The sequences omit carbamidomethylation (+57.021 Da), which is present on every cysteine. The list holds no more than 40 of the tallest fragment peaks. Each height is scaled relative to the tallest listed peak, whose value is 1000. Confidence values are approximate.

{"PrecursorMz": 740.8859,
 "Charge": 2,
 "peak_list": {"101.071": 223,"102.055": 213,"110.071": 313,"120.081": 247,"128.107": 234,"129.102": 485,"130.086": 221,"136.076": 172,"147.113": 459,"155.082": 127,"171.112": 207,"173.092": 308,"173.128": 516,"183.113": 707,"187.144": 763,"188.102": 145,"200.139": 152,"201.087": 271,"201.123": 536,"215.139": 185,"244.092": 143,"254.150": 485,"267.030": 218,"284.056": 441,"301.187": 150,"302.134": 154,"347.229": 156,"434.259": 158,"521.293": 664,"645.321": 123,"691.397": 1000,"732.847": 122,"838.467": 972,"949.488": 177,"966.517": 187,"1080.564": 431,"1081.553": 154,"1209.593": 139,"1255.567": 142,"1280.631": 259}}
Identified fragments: 147.113 = y1, 347.229 = y3, 434.259 = y4, 521.293 = y5, 691.397 = y7, 838.467 = y8, 966.517 = y9, 1080.564 = y10, 1209.593 = y11, 1280.631 = y12, 201.123 = b2, 129.102 = y1-18, 130.086 = y1-17, 949.488 = y9-17, 183.113 = b2-18, 254.150 = b3-18, 173.128 = a2, 155.082 = internal TA-18, 171.112 = internal GI, 173.092 = internal TA, 201.087 = internal AE, 244.092 = internal EN, 302.134 = internal TAE, 101.071 = imm(Q), 102.055 = imm(E), 120.081 = imm(F)
Ranked matches:
  VTAENQFGISSSLK (confidence 99%)
Precursor error: +0.2 ppm | Explained intensity: 74% | Backbone bonds with an ion: 10 of 13 | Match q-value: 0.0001 | Protein match: Titin isoform X1 (ttn.1, A0AC58GHJ4) | Position in protein: 24643-24656 | Species: Danio rerio

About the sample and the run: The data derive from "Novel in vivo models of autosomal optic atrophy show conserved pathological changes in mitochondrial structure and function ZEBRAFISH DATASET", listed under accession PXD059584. Taxonomy: Danio rerio. Sample details: material: larval heads. Digestion protease: trypsin. Source instrument: Q Exactive. Fragment m/z values are singly charged equivalents where a charge could be assigned, and as recorded otherwise.